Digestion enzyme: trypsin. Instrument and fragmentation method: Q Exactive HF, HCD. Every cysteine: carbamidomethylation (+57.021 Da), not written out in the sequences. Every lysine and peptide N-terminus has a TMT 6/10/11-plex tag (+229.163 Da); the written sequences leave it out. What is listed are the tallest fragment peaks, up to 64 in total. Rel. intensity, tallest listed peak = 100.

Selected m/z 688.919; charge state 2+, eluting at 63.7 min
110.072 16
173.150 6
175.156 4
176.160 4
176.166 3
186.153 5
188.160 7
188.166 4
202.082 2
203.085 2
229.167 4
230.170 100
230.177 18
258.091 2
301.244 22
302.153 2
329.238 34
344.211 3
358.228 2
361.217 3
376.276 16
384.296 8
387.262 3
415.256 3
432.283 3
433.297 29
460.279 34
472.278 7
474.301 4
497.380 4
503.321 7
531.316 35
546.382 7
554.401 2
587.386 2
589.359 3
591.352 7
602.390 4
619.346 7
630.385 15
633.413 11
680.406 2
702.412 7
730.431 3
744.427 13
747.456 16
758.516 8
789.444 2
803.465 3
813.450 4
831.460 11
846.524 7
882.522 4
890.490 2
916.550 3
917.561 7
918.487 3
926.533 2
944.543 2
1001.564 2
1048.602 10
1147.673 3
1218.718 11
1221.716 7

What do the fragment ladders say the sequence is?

The precursor at m/z 688.919, charge 2+, has a neutral mass of 1375.823 Da.

The y ions, taken from the C-terminus, build up from water plus a proton (19.018):
y1 376.276: +357.258 = K(+229.16)
y2 433.297: +57.021 = G
y3 546.382: +113.085 = L/I
y4 633.413: +87.031 = S
y5 747.456: +114.043 = N
y6 846.524: +99.068 = V
y7 917.561: +71.037 = A
y8 1048.602: +131.041 = M
Spacing between the final y ion and MH+: 328.23 = V with the terminal +229.16

The b-ion series, read from the N-terminus, with a start of 1.007 (one proton):
b1 329.238: +328.231 = V with the terminal +229.16
b2 460.279: +131.041 = M
b3 531.316: +71.037 = A
b4 630.385: +99.069 = V
b5 744.427: +114.042 = N
b6 831.460: +87.033 = S
b7 944.543: +113.083 = L/I
b8 1001.564: +57.021 = G
From: last b ion; to: whole peptide (MH+ - H2O); difference: 357.26 = K(+229.16)

Peptide match VMAVNSIGK; calc. mass 1375.826 Da. These steps cannot tell L from I.

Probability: 0.99
Matched peaks: 202.082 int. NS; 203.085 int. MA; 230.170 whole tag; 301.244 a1; 302.153 int. MAV; 329.238 b1; 376.276 y1; 415.256 y6-NH3++; 432.283 a2; 433.297 y2; 460.279 b2; 503.321 a3; 531.316 b3; 546.382 y3; 602.390 a4; 630.385 b4; 633.413 y4; 680.406 precursor-NH3++; 730.431 y5-NH3; 744.427 b5; 747.456 y5; 803.465 a6; 813.450 b6-H2O; 831.460 b6; 846.524 y6; 916.550 a7; 917.561 y7; 926.533 b7-H2O; 944.543 b7; 1001.564 b8; 1048.602 y8